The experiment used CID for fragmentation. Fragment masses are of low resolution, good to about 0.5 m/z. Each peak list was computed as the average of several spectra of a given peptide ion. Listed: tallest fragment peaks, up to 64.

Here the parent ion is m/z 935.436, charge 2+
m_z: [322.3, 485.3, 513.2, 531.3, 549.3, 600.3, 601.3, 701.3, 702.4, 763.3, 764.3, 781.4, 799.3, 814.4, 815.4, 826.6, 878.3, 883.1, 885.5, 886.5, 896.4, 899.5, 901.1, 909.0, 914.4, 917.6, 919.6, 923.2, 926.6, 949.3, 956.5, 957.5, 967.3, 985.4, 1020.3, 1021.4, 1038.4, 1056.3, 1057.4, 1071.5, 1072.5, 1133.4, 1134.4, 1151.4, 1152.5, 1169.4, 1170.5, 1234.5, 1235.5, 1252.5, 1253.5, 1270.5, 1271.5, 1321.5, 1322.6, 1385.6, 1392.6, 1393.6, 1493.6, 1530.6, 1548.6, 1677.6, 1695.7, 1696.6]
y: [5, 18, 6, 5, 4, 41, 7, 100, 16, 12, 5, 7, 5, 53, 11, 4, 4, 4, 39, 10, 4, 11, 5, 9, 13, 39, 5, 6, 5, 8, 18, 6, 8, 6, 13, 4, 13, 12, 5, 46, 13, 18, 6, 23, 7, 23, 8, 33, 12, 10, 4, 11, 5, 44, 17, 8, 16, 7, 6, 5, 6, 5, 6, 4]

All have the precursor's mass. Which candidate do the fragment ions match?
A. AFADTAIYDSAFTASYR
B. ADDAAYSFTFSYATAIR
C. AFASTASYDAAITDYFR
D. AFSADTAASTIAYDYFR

Which one? C, AFASTASYDAAITDYFR. Totals of matched b and y ions: 4 for A, 4 for B, 24 for C and 12 for D.

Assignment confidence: 0.99
Explained peaks: 322.3 -> y2 | 485.3 -> y3 | 531.3 -> b6-H2O | 549.3 -> b6 | 600.3 -> y4 | 601.3 -> y4 M+1 | 701.3 -> y5 | 702.4 -> y5 M+1 | 781.4 -> b8-H2O | 799.3 -> b8 | 814.4 -> y6 | 815.4 -> y6 M+1 | 826.6 -> y15++ | 885.5 -> y7 | 886.5 -> y7 M+1 | 896.4 -> b9-H2O | 914.4 -> b9 | 926.6 -> precursor-H2O++ | 956.5 -> y8 | 967.3 -> b10-H2O | 985.4 -> b10 | 1038.4 -> b11-H2O | 1071.5 -> y9 | 1072.5 -> y9 M+1 | 1151.4 -> b12-H2O | 1152.5 -> b12-H2O M+1 | 1169.4 -> b12 | 1170.5 -> b12 M+1 | 1234.5 -> y10 | 1235.5 -> y10 M+1 | 1252.5 -> b13-H2O | 1253.5 -> b13-H2O M+1 | 1270.5 -> b13 | 1271.5 -> b13 M+1 | 1321.5 -> y11 | 1322.6 -> y11 M+1 | 1385.6 -> b14 | 1392.6 -> y12 | 1393.6 -> y12 M+1 | 1493.6 -> y13 | 1530.6 -> b15-H2O | 1548.6 -> b15 | 1677.6 -> b16-H2O | 1695.7 -> b16 | 1696.6 -> b16 M+1